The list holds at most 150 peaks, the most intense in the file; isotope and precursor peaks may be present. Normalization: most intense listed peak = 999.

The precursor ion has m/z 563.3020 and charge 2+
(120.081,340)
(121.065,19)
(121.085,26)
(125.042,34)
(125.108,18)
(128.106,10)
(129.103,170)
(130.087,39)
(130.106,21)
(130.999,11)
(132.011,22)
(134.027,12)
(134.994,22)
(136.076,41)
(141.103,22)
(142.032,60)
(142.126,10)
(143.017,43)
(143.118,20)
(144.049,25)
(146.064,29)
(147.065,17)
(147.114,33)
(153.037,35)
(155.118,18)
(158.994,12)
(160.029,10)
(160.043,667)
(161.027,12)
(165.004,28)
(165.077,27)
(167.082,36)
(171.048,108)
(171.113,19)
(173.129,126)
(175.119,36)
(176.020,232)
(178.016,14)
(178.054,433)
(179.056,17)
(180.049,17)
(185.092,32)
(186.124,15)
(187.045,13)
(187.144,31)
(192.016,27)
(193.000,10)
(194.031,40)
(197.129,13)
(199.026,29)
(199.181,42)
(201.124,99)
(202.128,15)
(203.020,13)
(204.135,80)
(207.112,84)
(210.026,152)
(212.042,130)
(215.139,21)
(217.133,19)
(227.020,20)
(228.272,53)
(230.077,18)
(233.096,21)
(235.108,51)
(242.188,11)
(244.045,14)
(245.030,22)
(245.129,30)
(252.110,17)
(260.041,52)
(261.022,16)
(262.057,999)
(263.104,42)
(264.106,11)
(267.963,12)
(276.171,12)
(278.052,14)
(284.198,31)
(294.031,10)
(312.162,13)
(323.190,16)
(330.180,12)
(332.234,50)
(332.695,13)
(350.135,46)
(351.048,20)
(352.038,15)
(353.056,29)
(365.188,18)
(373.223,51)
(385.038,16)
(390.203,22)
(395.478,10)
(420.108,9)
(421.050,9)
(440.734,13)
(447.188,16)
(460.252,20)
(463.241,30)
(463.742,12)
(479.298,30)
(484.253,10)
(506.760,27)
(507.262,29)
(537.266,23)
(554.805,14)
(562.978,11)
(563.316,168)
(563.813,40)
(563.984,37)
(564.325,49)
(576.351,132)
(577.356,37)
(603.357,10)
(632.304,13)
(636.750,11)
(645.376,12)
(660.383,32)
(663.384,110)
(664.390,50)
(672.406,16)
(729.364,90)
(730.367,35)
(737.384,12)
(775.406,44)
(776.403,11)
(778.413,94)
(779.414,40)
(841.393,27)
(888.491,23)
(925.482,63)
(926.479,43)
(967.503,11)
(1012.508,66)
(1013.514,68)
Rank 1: LSFDSPFK[Carbamidomethyl]K
Confidence: medium
Annotated peaks: 120.081 (Imm-F) | 129.103 (y1-H2O) | 576.351 (y4) | 173.129 (a2) | 663.384 (y5) | 201.124 (b2) | 778.413 (y6) | 1013.514 (y8 iso1) | 1012.508 (y8) | 925.482 (y7) | 664.390 (y5 iso1) | 332.234 (y2) | 350.135 (int(SFD)) | 926.479 (y7 iso1) | 779.414 (y6 iso1) | 130.087 (y1-NH3) | 577.356 (y4 iso1) | 147.114 (y1) | 463.241 (y7++) | 479.298 (y3) | 507.262 (y8++ iso1) | 506.760 (y8++) | 121.085 (Imm-F iso1) | 130.106 (y1-H2O iso1) | 323.190 (y5-H2O++) | 447.188 (int(FDSP)) | 202.128 (b2 iso1) | 330.180 (b3-H2O) | 463.742 (y7++ iso1) | 645.376 (y5-H2O)

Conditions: Species sampled: Temnothorax nylanderi. The digestion used trypsin. The measurements used Q Exactive HF as the mass spectrometer and HCD for fragmentation.